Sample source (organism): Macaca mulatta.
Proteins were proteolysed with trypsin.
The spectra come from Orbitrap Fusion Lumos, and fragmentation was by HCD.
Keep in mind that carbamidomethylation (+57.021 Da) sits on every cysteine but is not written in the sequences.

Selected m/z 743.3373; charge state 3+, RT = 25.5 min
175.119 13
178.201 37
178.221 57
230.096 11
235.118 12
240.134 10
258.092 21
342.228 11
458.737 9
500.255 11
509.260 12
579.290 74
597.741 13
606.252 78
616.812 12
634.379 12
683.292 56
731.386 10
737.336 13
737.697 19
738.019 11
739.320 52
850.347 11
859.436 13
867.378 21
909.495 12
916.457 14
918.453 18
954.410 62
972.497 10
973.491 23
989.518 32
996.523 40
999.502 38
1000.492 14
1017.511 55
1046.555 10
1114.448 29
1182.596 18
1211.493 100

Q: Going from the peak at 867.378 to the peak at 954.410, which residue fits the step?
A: The residue matching the gap of 87.032 is serine (S), residue mass 87.032.

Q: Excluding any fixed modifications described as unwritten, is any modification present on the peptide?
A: Negative.

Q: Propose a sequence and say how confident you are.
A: {"GKRPYQEGTPCSQCPSGYR": 0.99}

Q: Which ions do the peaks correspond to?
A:
1211.493,y10
606.252,y10++
579.290,y5
954.410,y8
1017.511,b9
739.320,y6
999.502,b9-H2O
989.518,a9
1114.448,y9
867.378,y7
258.092,internal PC
916.457,b8
1000.492,b9-NH3
737.336,p-H2O+++
597.741,y10-NH3++
175.119,y1
859.436,b7
509.260,b9++
850.347,y7-NH3
342.228,b3
230.096,internal PC-CO
500.255,b9-H2O++
458.737,b8++

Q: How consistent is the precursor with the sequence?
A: The mass error is +0.1 ppm, as the calculated m/z is 743.3372.

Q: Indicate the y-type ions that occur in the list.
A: y1, y5, y6, y7, y8, y9 and y10.

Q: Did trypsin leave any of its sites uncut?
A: Yes; the enzyme missed 1, after K2.

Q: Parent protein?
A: Peptidase inhibitor 16 (PI16, F6RSK7), residues 173 to 191 (other genes whose proteins hold it: 1).